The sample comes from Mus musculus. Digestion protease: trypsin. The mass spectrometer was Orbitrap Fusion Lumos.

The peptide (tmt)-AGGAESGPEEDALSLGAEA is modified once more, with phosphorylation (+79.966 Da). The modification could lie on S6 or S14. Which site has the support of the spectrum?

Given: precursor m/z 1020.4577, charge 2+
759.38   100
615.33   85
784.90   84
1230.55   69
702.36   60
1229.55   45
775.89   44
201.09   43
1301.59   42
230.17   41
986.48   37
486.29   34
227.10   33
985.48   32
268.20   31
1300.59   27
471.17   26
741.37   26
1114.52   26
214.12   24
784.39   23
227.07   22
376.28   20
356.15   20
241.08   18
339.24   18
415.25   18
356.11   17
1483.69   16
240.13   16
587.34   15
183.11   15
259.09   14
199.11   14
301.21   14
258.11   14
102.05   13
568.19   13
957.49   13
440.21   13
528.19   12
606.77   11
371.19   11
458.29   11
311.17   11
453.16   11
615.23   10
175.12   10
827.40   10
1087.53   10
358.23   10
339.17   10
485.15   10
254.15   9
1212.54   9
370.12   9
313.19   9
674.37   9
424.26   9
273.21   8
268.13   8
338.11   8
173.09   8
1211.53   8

S14, not S6, is consistent with b6 at 702.36, b7 at 759.38 and b11 at 1229.55. Position of the modification: S14. Written out: (tmt)-AGGAESGPEEDALS(ph)LGAEA.

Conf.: firm, 99%
Interpreted peaks: 759.38: b7; 615.33: b5; 1230.55: b11 isotope; 702.36: b6; 1229.55: b11; 201.09: y2-H2O; 1301.59: b12 isotope; 230.17: cleaved tag; 986.48: b9 isotope; 486.29: b4; 985.48: b9; 1300.59: b12; 471.17: internal-PEED; 741.37: b7-H2O; 1114.52: b10; 356.15: internal-PEE; 415.25: b3; 587.34: a5; 301.21: b1; 258.11: internal-GAE; 102.05: imm E; 957.49: a9; 371.19: internal-LGAE; 458.29: a4; 358.23: b2; 1212.54: b11-H2O isotope; 674.37: a6; 273.21: a1; 338.11: internal-S(ph)LG; 1211.53: b11-H2O